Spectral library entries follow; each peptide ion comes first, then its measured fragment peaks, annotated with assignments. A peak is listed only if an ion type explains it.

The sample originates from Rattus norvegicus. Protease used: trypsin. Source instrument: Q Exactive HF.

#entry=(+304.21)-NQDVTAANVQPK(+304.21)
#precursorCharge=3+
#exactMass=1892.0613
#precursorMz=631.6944
m/z, Rel. Int. [%], ion
143.081, 2, int. AA
145.097, 2, int. TA-CO
173.092, 5, int. TA
186.087, 5, int. AN
186.124, 5, int. NV-CO
214.119, 3, int. NV
228.134, 2, int. VQ
257.124, 3, int. AAN
285.156, 2, int. ANV
305.214, 9, intact tag
358.172, 2, int. TAAN
419.257, 6, b1
451.320, 24, y1
547.316, 10, b2
548.372, 100, y2
645.316, 6, b3-NH3
658.421, 13, y3-H2O
659.404, 16, y3-NH3
662.343, 60, b3
676.432, 6, y3
733.416, 5, a4
761.411, 36, b4
775.499, 2, y4
844.448, 55, b5-H2O
862.458, 39, b5
915.485, 27, b6-H2O
933.495, 17, b6
1004.533, 16, b7
1090.581, 3, a8
1118.577, 16, b8
1217.644, 10, b9
Certainty: very strong

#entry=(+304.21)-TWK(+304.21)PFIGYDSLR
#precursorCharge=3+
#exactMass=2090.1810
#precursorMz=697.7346
m/z, Rel. Int. [%], ion
120.081, 12, immonium F
136.076, 54, immonium Y
175.119, 30, y1
305.214, 25, intact tag
375.235, 48, y3
406.262, 17, b1
710.347, 20, y6
823.431, 12, y7
1024.643, 30, b3
1067.552, 100, y9
1268.765, 13, b5
1438.871, 10, b7
1499.855, 11, y10
1685.935, 13, y11
1716.961, 14, b9
2091.189, 81, parent
Certainty: very strong

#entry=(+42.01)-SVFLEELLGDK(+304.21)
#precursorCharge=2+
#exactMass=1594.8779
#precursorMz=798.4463
m/z, Rel. Int. [%], ion
120.081, 33, immonium F
211.108, 25, b2-H2O
215.139, 2, int. LE-CO
219.149, 1, int. VF-CO
229.118, 14, b2
233.165, 5, int. FL-CO
241.082, 1, int. EE-H2O
243.134, 9, int. LE
247.144, 2, int. VF
259.092, 8, int. EE
261.160, 7, int. FL
305.214, 6, intact tag
348.192, 9, a3
354.166, 2, int. LEE-H2O
358.176, 2, b3-H2O
360.228, 1, int. VFL
372.176, 14, int. LEE
376.187, 85, b3
390.202, 11, int. FLE
451.320, 32, y1
461.276, 1, a4
471.261, 2, b4-H2O
485.260, 2, int. LEEL
489.271, 60, b4
519.245, 9, int. FLEE
566.347, 22, y2
590.318, 1, a5
600.302, 2, b5-H2O
605.358, 3, y3-H2O
618.313, 39, b5
623.368, 100, y3
718.443, 1, y4-H2O
736.452, 41, y4
747.356, 12, b6
849.536, 14, y5
860.440, 1, b7
960.569, 2, y6-H2O
978.579, 9, y6
1089.613, 2, y7-H2O
1107.622, 7, y7
1220.708, 2, y8
Certainty: very strong